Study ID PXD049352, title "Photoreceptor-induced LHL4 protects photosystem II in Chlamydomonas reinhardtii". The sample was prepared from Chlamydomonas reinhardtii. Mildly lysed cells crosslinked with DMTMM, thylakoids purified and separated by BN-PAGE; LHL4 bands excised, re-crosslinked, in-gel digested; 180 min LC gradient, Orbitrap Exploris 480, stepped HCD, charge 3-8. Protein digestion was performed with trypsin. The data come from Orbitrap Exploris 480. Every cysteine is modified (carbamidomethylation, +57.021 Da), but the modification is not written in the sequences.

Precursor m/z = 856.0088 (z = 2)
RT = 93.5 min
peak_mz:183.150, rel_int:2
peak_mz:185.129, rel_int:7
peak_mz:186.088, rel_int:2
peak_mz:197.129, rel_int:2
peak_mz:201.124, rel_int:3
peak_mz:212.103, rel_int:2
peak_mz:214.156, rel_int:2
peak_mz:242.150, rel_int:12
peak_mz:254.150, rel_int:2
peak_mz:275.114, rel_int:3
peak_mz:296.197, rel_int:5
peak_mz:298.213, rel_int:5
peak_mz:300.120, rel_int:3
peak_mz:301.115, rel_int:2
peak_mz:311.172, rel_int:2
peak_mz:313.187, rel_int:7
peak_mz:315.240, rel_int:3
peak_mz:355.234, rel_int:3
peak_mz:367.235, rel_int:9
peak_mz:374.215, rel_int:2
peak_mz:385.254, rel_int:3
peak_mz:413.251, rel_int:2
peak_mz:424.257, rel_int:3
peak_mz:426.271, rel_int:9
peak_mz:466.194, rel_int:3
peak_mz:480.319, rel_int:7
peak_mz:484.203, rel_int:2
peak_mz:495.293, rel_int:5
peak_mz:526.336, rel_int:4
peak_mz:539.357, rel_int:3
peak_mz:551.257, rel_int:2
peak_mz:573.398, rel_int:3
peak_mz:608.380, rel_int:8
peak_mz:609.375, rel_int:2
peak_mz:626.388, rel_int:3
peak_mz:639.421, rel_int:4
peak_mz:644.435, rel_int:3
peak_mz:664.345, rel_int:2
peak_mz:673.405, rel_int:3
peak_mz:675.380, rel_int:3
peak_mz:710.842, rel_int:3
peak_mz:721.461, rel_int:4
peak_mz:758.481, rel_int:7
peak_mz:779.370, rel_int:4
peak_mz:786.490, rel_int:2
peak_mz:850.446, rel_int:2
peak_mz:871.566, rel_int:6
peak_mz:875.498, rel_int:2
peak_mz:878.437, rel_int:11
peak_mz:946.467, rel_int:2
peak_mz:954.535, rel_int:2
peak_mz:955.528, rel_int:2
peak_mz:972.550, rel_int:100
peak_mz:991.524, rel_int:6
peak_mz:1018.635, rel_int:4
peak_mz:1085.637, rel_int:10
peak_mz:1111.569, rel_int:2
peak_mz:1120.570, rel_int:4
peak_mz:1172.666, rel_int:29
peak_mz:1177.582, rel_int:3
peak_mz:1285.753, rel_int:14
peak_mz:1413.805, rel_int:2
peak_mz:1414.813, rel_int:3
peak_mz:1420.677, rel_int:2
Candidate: LALQLSIPTVTTVAGAR
How sure: 99%
Lower-ranked matches: none in contention
Modified residues: none
Elemental formula: C76H135N21O23
Error: -0.5 ppm
Cleavages seen: 9 of 16
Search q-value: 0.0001
Protein match: Carbamoyl phosphate synthase arginine-specific large chain, chloroplastic (CHLRE_08g358580v5, A0A2K3DGA4)
Residues: 1125-1141
Taxon: Chlamydomonas reinhardtii
Ions assigned:
- 185.13: b2
- 201.12: int LS
- 214.16: int LQ-CO
- 242.15: int LQ
- 298.21: b3
- 313.19: int ALQ
- 355.23: int LQL
- 374.22: y4
- 426.27: b4
- 539.36: b5
- 608.38: b6-H2O
- 626.39: b6
- 675.38: y7
- 721.46: b7-H2O
- 875.50: y9
- 954.54: y10-H2O
- 955.53: y10-NH3
- 972.55: y10
- 1018.64: b10-H2O
- 1085.64: y11
- 1172.67: y12
- 1285.75: y13
- 1413.81: y14
- 1414.81: y14 13C